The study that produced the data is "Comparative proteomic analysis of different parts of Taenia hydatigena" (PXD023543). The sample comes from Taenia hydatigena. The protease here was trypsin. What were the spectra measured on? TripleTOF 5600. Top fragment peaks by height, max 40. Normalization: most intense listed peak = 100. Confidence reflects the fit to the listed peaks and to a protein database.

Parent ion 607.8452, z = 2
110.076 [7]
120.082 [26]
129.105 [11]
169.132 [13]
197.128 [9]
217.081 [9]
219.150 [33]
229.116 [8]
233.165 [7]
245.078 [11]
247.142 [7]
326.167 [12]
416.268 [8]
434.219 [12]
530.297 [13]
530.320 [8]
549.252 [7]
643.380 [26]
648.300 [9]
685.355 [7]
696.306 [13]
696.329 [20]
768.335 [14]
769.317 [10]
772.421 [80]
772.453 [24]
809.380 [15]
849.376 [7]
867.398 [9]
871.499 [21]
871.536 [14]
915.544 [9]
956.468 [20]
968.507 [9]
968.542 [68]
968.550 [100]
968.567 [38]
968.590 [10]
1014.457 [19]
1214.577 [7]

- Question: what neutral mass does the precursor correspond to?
  1213.676 Da. Working: subtract the proton mass 1.00728 from the m/z, then multiply by 2.

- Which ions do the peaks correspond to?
  - imm. F, 120.082
- int VP-CO, 169.132
- int VP, 197.128
- a2, 219.150
- int VE, 229.116
- b2, 247.142
- int PVE, 326.167
- y3, 416.268
- y4, 530.297
- y5, 643.380
- y6, 772.421
- y7, 871.499
- y8, 968.550

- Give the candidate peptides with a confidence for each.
  FVPVELNQLR (confidence 99%)